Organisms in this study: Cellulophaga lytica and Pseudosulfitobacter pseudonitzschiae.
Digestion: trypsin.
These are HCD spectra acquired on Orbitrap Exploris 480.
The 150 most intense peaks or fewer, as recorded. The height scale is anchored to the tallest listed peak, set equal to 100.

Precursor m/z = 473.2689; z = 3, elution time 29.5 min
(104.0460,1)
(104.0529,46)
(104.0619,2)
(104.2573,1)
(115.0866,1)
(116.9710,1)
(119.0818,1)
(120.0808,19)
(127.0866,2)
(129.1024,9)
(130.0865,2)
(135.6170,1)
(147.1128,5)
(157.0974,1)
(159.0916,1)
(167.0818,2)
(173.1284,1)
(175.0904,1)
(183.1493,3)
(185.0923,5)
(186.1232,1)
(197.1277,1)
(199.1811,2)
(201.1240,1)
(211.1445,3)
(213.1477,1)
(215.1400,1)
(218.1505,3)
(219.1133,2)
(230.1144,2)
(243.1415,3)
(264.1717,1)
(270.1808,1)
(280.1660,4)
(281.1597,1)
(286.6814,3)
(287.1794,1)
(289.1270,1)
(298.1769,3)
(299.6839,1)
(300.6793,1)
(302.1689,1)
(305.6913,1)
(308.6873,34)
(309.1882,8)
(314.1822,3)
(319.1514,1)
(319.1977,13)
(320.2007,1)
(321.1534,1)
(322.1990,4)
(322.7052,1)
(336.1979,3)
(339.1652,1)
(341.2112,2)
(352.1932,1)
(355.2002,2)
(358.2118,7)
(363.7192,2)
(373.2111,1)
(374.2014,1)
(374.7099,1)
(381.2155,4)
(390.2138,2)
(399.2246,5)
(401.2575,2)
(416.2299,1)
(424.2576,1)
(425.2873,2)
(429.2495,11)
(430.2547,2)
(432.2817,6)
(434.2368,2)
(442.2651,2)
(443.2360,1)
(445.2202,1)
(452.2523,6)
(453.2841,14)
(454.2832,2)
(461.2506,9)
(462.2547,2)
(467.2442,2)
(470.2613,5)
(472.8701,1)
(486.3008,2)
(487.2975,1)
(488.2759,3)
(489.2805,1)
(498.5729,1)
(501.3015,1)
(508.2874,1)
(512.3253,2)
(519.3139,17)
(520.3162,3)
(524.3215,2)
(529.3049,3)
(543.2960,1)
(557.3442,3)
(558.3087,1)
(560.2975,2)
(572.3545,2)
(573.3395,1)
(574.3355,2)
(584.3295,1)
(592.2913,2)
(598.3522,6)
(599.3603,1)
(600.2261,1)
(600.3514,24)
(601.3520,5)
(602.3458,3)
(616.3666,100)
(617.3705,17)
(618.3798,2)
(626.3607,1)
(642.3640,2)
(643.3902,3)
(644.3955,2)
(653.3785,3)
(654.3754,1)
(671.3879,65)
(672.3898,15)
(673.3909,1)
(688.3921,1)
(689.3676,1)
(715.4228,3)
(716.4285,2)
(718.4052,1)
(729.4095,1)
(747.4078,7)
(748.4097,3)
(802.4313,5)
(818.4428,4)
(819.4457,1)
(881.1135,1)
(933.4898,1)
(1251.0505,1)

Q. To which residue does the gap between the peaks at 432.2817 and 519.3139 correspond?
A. The step is 87.0322; serine (S) has residue mass 87.0320 and matches it.

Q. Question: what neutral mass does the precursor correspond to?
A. A neutral mass of 1416.785 Da follows from (m/z − 1.00728) × 3.

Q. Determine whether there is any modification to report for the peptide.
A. None to report.

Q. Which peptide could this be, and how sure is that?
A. GGKPIFAMPSITAK (99%)

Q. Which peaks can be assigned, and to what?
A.
m/z 147.1128: y1
m/z 218.1505: y2
m/z 319.1977: y3
m/z 432.2817: y4
m/z 519.3139: y5
m/z 616.3666: y6
m/z 308.6873: y6²⁺
m/z 747.4078: y7
m/z 818.4428: y8
m/z 453.2841: b5
m/z 600.3514: b6
m/z 300.6793: b6²⁺
m/z 671.3879: b7
m/z 336.1979: b7²⁺
m/z 802.4313: b8
m/z 129.1024: y1-H2O
m/z 130.0865: y1-NH3
m/z 201.1240: y2-NH3
m/z 302.1689: y3-NH3
m/z 501.3015: y5-H2O
m/z 598.3522: y6-H2O
m/z 299.6839: y6-H2O²⁺
m/z 653.3785: b7-H2O
m/z 425.2873: a5
m/z 572.3545: a6
m/z 643.3902: a7
m/z 157.0974: PS-CO internal
m/z 167.0818: PS-H2O internal
m/z 183.1493: PI-CO internal
m/z 185.0923: PS internal
m/z 186.1232: GK internal
m/z 197.1277: IT-H2O internal
m/z 211.1445: PI internal
m/z 215.1400: IT internal
m/z 219.1133: FA internal
m/z 280.1660: PSI-H2O internal
m/z 298.1769: PSI internal
m/z 358.2118: PIF internal
m/z 373.2111: SITA internal
m/z 399.2246: PSIT internal
m/z 429.2495: PIFA internal
m/z 470.2613: PSITA internal
m/z 104.0529: imm. M
m/z 120.0808: imm. F
m/z 309.1882: y6²⁺ M+1
m/z 320.2007: y3 M+1
m/z 430.2547: PIFA internal M+1
m/z 454.2832: b5 M+1
m/z 520.3162: y5 M+1
m/z 599.3603: y6-H2O M+1
m/z 601.3520: b6 M+1
m/z 617.3705: y6 M+1
m/z 618.3798: y6 M+2
m/z 644.3955: a7 M+1
m/z 672.3898: b7 M+1
m/z 673.3909: b7 M+2
m/z 748.4097: y7 M+1
m/z 819.4457: y8 M+1

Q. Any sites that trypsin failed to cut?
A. No missed cleavages.

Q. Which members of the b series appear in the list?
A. b5, b6, b7 and b8.

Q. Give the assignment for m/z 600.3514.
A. The peak at m/z 600.3514 is the ion b6, which here means the first 6 residues (GGKPIF), charge 1+.

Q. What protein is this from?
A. Acetyl-CoA hydrolase/transferase (Celly_2056, F0REA3, Cellulophaga lytica), residues 341 to 354.